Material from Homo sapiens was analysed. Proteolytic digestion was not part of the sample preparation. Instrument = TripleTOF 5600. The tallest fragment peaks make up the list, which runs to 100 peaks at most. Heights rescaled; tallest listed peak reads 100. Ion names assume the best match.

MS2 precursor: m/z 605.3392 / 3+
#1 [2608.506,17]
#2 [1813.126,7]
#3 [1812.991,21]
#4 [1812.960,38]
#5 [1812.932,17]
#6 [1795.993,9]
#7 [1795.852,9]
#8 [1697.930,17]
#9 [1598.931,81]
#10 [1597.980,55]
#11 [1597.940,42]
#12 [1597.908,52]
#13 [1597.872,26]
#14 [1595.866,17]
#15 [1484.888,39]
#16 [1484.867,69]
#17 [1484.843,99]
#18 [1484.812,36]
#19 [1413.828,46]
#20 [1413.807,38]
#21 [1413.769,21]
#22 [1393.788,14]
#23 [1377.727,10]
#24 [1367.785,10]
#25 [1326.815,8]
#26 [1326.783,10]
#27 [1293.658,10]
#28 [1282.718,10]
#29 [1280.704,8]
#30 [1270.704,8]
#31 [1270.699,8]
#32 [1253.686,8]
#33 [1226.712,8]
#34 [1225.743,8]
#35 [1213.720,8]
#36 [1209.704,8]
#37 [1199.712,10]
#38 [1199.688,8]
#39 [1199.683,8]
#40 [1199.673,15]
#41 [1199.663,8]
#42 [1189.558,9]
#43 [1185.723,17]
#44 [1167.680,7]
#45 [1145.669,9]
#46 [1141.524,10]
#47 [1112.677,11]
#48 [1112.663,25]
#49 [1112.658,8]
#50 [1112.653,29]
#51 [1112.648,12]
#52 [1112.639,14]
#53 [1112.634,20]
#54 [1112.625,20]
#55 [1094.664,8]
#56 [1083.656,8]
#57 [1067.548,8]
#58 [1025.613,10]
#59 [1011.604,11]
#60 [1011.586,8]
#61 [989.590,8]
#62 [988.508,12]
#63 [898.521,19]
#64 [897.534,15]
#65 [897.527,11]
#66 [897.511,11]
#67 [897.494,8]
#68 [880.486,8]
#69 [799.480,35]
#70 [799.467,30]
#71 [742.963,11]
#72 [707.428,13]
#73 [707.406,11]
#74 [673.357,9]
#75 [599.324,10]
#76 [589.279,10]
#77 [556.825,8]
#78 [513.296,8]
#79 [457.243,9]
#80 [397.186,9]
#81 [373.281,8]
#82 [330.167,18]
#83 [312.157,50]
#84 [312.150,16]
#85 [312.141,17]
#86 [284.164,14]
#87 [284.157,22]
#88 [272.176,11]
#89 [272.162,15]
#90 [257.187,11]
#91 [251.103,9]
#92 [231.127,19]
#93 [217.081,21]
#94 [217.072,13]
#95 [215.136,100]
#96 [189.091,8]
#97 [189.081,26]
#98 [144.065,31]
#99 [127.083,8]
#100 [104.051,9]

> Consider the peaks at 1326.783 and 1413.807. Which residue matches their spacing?
Gap: 87.024 | Match: serine (S) | Residue mass: 87.032

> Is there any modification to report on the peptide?
No, nothing to report.

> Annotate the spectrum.
215.136  y2 +PV
272.162  y3 +G
513.296  y5 +QL
897.511  y8 +VRE
1025.613  y9 +K
1112.639  y10 +S
556.825  y10++
1225.743  y11 +L
1326.783  y12 +T
1413.807  y13 +S
707.406  y13++
1484.843  y14 +A
1597.940  y15 +L
799.467  y15++
217.081  b2 +DT
330.167  b3 +L
589.279  b6 +AST
880.486  y8-NH3
312.157  b3-H2O
189.091  a2
599.324  prec-H2O+++

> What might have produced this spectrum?
DTLASTLSKVREQLGPV 99%